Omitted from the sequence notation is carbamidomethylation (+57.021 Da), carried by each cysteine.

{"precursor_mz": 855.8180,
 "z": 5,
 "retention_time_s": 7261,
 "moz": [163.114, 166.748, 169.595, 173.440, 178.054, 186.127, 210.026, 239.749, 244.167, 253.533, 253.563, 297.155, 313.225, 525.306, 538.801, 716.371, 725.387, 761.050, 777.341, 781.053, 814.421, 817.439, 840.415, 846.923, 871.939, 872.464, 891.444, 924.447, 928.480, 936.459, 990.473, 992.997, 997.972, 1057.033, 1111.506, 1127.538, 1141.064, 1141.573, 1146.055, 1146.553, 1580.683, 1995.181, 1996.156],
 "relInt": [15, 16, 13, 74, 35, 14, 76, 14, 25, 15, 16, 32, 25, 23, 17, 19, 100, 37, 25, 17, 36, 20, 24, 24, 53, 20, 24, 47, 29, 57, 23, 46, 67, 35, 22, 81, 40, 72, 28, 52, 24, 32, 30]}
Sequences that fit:
- AKIPDPSAVKPEDWDESEPAQIEDSSVVKPAGWLDDEPK: strong
Mods: none; Elemental formula: C189H288N46O67; Calculated mass: 4274.0543 Da; Explained intensity: 51%; Bonds covered: 10 of 38
Assigned peaks: 244.167 y2, 1127.538 y10, 814.421 y15²⁺, 871.939 y16²⁺, 936.459 y17²⁺, 992.997 y18²⁺, 1057.033 y19²⁺, 1141.064 y21²⁺, 761.050 y21³⁺, 313.225 b3, 525.306 b5, 997.972 b18²⁺, 1146.055 b21²⁺, 924.447 b17-H2O²⁺, 297.155 int(PAQ), 1141.573 y21²⁺ 13C, 1146.553 b21²⁺ 13C

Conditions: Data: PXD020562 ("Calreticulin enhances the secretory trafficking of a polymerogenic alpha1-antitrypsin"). Source species: Homo sapiens. Conditions of this sample: strain: Huh7.5; material: hepatoma cells; treatment: transfected with eYFP-ATZ; extract: GFP-Trap pull-down of eYFP-ATZ. Proteins were digested with trypsin. Fragmentation = HCD.